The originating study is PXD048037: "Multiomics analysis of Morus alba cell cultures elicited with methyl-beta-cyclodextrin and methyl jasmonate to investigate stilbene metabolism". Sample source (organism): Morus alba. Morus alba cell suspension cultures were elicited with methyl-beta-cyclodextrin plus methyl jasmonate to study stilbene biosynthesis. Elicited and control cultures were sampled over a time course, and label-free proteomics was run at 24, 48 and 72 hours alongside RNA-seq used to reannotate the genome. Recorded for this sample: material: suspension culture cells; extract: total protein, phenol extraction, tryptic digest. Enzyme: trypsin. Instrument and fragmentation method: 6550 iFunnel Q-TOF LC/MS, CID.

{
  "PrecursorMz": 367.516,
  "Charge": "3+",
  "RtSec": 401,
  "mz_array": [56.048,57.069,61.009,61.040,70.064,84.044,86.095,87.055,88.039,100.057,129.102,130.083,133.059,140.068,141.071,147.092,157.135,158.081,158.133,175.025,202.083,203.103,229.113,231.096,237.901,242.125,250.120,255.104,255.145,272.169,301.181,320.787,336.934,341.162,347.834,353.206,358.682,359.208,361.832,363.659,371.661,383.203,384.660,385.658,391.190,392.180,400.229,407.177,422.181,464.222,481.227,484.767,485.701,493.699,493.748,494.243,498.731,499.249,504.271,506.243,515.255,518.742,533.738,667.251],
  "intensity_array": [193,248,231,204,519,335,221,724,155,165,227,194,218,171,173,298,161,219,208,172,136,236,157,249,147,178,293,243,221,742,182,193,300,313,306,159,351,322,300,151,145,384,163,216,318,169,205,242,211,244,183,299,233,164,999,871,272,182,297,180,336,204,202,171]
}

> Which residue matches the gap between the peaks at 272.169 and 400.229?
The peaks are 128.060 apart, matching glutamine (Q) with residue mass 128.059.

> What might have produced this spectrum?
NSRPMDQPR [0.95]

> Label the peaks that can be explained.
immonium P 70.06 | immonium Q-NH3 84.04 | a1 87.06 | immonium D 88.04 | b2 202.08 | y2-NH3 255.15 | y2 272.17 | b3-NH3 341.16 | p-NH3+++ 361.83 | y6-NH3++ 363.66 | y3-NH3 383.20 | y3 400.23 | y8++ 493.75 | y4 515.26

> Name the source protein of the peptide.
MORF/ORRM1/DAG-like MORF domain-containing protein (L484_003751, W9ST80, Morus notabilis), residues 215 to 223.

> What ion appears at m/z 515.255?
That peak, m/z 515.255, is y4: the last 4 residues (DQPR), charge 1+.

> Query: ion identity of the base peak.
The signal at m/z 493.748 is annotated y8++: the last 8 residues (SRPMDQPR), charge 2+.

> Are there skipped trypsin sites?
None present.